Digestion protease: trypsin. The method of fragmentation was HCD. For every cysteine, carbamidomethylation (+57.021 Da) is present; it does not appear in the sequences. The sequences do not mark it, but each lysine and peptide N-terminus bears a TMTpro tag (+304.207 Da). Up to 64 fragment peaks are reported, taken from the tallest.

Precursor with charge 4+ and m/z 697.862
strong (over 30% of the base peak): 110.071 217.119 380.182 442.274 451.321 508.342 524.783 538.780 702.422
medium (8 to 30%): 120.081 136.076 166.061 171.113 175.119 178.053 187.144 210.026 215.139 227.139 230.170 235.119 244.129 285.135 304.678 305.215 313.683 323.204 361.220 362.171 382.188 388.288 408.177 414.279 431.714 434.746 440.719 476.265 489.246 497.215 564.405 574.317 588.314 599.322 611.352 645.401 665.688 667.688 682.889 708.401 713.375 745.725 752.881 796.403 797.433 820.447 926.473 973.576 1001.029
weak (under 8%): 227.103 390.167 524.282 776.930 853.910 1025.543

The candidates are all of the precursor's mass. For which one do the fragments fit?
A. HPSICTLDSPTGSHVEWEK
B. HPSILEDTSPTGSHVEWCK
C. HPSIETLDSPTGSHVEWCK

C, i.e. HPSIETLDSPTGSHVEWCK. b and y ions matched: 3 for A, 10 for B and 12 for C.

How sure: 99%
Peaks accounted for: y1 (451.32), y2 (611.35), y3 (797.43), y4 (926.47), y5 (1025.54), y10^2 (752.88), y11^2 (796.40), y12^2 (853.91), b1 (442.27), b3^2 (313.68), b5^2 (434.75), b8^2 (599.32), b3-H2O^2 (304.68), b4-H2O^2 (361.22), b6-H2O^2 (476.27), a1 (414.28), imm. H (110.07), whole tag (305.22)